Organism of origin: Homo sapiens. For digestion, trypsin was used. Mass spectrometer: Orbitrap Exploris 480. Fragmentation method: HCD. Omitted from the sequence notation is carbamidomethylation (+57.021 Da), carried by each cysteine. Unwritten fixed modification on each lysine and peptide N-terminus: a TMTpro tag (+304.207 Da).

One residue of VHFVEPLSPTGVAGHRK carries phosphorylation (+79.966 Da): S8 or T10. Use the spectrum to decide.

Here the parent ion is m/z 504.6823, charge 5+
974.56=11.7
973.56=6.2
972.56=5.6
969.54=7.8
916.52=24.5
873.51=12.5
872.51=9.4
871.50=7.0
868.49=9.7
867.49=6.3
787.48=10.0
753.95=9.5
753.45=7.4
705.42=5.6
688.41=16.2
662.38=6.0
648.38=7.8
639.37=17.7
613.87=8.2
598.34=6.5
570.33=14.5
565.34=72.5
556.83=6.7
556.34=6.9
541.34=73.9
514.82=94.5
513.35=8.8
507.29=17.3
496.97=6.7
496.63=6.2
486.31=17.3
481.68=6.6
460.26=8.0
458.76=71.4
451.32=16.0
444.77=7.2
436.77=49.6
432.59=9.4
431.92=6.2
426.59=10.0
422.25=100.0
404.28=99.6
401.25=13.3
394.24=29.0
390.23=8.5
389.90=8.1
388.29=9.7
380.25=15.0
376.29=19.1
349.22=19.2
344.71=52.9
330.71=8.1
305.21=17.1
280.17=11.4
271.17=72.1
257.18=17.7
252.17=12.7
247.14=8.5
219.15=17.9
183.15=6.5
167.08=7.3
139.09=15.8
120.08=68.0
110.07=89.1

The evidence from y8(2+) at 565.34 and y9(2+) at 613.87 fits S8 and not T10. Modification site S8, peptide VHFVEPLS(+79.97)PTGVAGHRK.

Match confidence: 99%
Marked peaks:
110.07 → imm. H
120.08 → imm. F
219.15 → FV-28 internal
247.14 → FV internal
271.17 → b2(2+)
305.21 → cleaved tag
344.71 → b3(2+)
376.29 → a1
394.24 → b4(2+)
401.25 → y4(2+)
404.28 → b1
436.77 → y5(2+)
451.32 → y1
458.76 → b5(2+)
486.31 → y6(2+)
507.29 → b6(2+)
513.35 → a2
514.82 → y7(2+)
541.34 → b2
556.34 → y8-18(2+)
556.83 → y8-17(2+)
565.34 → y8(2+)
598.34 → b8-98(2+)
613.87 → y9(2+)
648.38 → y10-98(2+)
688.41 → b3
753.45 → y12-98(2+)
753.95 → y12-98(2+) M+1
787.48 → b4
916.52 → b5